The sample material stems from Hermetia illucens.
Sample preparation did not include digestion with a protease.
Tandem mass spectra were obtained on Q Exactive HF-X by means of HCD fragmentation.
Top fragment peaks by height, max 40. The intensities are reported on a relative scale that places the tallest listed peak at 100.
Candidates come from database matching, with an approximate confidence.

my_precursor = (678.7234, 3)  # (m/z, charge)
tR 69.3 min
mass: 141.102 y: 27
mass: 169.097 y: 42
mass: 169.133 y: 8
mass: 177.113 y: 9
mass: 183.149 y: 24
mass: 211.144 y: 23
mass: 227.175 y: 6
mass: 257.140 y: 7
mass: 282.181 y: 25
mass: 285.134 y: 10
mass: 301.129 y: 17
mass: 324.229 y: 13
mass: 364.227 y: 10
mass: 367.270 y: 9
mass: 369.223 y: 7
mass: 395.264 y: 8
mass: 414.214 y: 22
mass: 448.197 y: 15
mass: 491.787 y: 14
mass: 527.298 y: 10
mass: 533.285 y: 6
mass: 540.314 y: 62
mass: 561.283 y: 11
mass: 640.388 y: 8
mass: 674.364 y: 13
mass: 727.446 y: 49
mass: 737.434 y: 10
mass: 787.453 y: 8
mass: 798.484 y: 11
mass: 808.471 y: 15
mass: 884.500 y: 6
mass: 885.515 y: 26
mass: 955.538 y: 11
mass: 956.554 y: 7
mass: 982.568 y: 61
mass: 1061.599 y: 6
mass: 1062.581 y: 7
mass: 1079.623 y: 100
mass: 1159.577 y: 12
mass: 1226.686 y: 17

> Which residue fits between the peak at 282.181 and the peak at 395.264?
The interval measures 113.083 and matches leucine or isoleucine (L/I), residue mass 113.084.

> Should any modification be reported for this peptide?
No modification to report.

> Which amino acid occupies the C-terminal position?
Residue: leucine or isoleucine (L/I).

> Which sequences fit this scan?
APLILYHFPPSAPSRAALL, probability 0.99

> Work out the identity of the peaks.
y7 (727.446); y7²⁺ (364.227); y8 (798.484); y9 (885.515); y10 (982.568); y10²⁺ (491.787); y11 (1079.623); y11²⁺ (540.314); y12 (1226.686); b2 (169.097); b3 (282.181); b4 (395.264); b7 (808.471); b8 (955.538); y2-H2O (227.175); a2 (141.102); a4 (367.270); int(PL-CO) (183.149); int(PL) (211.144); int(HF-CO) (257.140); int(HF) (285.134); int(YH) (301.129); int(PLI) (324.229); int(LYH) (414.214); int(YHF) (448.197); int(ILYH) (527.298); int(LYHF) (561.283); int(PLILYH) (737.434)